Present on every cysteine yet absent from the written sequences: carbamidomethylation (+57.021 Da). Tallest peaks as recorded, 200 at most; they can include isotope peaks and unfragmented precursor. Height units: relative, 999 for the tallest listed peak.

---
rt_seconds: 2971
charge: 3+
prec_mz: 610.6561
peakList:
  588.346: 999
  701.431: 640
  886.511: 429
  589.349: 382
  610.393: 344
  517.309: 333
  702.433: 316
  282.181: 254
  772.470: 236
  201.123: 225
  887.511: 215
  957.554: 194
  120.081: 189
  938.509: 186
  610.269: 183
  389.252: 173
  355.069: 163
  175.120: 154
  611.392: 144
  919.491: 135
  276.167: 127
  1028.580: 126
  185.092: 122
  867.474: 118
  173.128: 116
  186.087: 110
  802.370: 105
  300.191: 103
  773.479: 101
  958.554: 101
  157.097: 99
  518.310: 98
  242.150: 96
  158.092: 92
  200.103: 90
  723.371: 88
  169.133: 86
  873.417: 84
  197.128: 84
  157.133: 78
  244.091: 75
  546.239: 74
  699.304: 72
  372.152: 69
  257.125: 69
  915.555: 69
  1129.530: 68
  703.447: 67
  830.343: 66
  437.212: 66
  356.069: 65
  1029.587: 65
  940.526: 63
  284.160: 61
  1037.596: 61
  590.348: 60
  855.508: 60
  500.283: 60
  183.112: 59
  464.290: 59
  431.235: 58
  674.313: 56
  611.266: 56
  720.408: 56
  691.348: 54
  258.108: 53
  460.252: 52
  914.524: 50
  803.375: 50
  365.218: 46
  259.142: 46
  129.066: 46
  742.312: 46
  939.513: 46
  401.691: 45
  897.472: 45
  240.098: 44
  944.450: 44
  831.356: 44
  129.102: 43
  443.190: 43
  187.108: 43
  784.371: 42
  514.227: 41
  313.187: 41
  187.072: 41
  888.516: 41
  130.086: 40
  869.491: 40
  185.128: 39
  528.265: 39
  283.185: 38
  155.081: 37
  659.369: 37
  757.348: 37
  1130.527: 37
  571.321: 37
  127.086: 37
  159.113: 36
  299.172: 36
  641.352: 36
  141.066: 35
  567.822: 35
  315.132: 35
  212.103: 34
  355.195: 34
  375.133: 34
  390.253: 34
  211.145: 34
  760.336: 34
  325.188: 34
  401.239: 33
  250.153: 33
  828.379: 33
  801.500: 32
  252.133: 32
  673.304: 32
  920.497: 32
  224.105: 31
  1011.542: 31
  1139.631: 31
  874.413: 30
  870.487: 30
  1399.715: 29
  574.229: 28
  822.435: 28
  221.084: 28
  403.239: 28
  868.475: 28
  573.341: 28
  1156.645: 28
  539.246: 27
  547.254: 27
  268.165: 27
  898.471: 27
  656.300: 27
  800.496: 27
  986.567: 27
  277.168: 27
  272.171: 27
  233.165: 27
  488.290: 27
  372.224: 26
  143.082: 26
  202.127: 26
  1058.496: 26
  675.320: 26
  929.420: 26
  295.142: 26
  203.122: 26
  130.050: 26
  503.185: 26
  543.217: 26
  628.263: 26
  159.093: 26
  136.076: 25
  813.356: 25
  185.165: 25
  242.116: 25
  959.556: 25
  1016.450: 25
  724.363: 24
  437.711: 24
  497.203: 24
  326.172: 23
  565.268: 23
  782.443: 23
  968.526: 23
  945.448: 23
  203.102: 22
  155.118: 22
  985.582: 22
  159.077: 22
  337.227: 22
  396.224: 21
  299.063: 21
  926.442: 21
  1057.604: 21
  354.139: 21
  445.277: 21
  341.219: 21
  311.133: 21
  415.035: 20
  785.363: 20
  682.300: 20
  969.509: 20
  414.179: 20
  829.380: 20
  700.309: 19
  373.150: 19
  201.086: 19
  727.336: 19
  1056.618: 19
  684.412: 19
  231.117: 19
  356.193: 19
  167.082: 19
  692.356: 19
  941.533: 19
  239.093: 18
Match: ISVMGGEQAANALAQITR
Probability: 75%
Neutral mass: 1828.946 Da
Peak annotations:
143.082 → internal-AA
157.133 → internal-AL-28
158.092 → y1-17
159.077 → internal-GE-28
159.113 → internal-SV-28
173.128 → a2
175.120 → y1
183.112 → b2-18
185.128 → internal-AL
186.087 → internal-AN
187.072 → internal-GE
187.108 → internal-SV
200.103 → internal-QA
201.123 → b2
202.127 → b2 M+1
203.122 → internal-VM-28
231.117 → internal-VM
240.098 → internal-EQ-18
242.150 → internal-QI
244.091 → internal-GGE
250.153 → y4-18(2+)
257.125 → internal-AAN
258.108 → internal-EQ
259.142 → y2-17
276.167 → y2
277.168 → y2 M+1
282.181 → b3-18
283.185 → b3-18 M+1
299.172 → internal-NAL
300.191 → b3
313.187 → internal-LAQ
315.132 → internal-GEQ
372.152 → internal-GGEQ
372.224 → y3-17
375.133 → internal-MGGE
389.252 → y3
390.253 → y3 M+1
403.239 → a4
431.235 → b4
500.283 → y4-17
517.309 → y4
518.310 → y4 M+1
571.321 → y5-17
588.346 → y5
589.349 → y5 M+1
590.348 → y5 M+2
656.300 → b7-18
674.313 → b7
675.320 → b7 M+1
684.412 → y6-17
701.431 → y6
702.433 → y6 M+1
772.470 → y7
773.479 → y7 M+1
784.371 → b8-18
802.370 → b8
803.375 → b8 M+1
869.491 → y8-17
870.487 → y8-17 M+1
873.417 → b9
874.413 → b9 M+1
886.511 → y8
887.511 → y8 M+1
888.516 → y8 M+2
926.442 → b10-18
940.526 → y9-17
941.533 → y9-17 M+1
944.450 → b10
945.448 → b10 M+1
957.554 → y9
958.554 → y9 M+1
959.556 → y9 M+2
1028.580 → y10
1029.587 → y10 M+1
1058.496 → b11
1129.530 → b12
1130.527 → b12 M+1
1139.631 → y11-17
1156.645 → y11
1399.715 → y14

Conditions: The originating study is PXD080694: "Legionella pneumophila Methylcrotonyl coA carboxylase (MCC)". Species listed for the study: Legionella pneumophila subsp. pneumophila and Legionella pneumophila subsp. pneumophila str. Philadelphia 1. StrepXT affinity purification, SDS-PAGE, gel band excision, digestion, LC-MS/MS on Orbitrap Exploris 240. Conditions of this sample: strain: Philadelphia 1 (ATCC 33152); extract: StrepXT affinity purification, SDS-PAGE gel band. The peptides result from digestion with trypsin. The data come from Orbitrap Exploris 240.